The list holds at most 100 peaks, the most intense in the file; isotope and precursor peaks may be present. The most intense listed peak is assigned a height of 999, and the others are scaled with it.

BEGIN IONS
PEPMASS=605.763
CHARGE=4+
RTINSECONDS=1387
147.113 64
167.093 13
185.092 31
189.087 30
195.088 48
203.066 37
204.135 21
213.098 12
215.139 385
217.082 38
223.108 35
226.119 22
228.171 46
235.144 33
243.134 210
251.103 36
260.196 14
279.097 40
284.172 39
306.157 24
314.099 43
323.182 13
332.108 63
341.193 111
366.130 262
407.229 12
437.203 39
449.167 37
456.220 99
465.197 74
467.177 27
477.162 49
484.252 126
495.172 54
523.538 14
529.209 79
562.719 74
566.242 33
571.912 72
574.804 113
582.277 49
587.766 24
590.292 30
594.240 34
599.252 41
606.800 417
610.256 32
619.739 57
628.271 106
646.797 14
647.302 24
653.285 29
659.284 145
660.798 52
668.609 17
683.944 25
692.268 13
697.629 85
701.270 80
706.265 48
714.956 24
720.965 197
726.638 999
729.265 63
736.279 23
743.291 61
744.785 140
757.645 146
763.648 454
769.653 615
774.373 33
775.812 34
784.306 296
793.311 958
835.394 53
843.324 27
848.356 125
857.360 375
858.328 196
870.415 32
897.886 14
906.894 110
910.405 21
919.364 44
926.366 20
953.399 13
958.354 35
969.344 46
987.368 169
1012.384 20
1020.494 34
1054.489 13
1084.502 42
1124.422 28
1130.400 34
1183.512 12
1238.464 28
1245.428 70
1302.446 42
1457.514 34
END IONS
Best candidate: IESDYVKPSYGGHEDDGDDGHK
Estimated confidence: 0.99
Modified residues: none | Elemental formula: C102H146N28O41 | Matched intensity: 70% | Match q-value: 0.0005 | Precursor neutral mass: 2419.023 Da | Order taken from the database: G17-D18
Peak labels: 726.64 y20^3+, 793.31 y15^2+, 769.65 y21^3+, 215.14 a2, 857.36 y16^2+, 784.31 y15-18^2+, 366.13 int(SDY), 243.13 b2, 858.33 y8, 987.37 y9, 659.28 y18^3+, 744.79 y14^2+, 848.36 y16-18^2+, 341.19 y3, 906.89 y17^2+, 628.27 y6, 456.22 y4, 697.63 y19^3+, 701.27 y13^2+, 529.21 y15^3+, 465.20 int(SDYV), 562.72 y10^2+, 571.91 y16^3+, 147.11 y1, 332.11 int(ESD), 743.29 y7, 619.74 y12^2+, 495.17 int(ESDY), 195.09 int(GH), 228.17 int(VK), 969.34 y9-18, 314.10 int(ESD-18), 279.10 int(DY), 284.17 y2, 217.08 int(ES), 203.07 int(SD), 251.10 int(SY), 223.11 int(SY-28), 610.26 y6-18, 185.09 int(PS), 189.09 int(ES-28), 1238.46 y12, 1124.42 y10, 736.28 y14-17^2+, 897.89 y17-18^2+, 167.09 int(GH-28), 692.27 y13-18^2+, 323.18 y3-18

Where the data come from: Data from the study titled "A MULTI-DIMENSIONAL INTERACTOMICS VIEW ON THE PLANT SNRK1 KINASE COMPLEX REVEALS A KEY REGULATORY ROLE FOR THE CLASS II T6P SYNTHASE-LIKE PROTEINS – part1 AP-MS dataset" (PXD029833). Taxonomy: Arabidopsis thaliana. Cleavage enzyme: trypsin.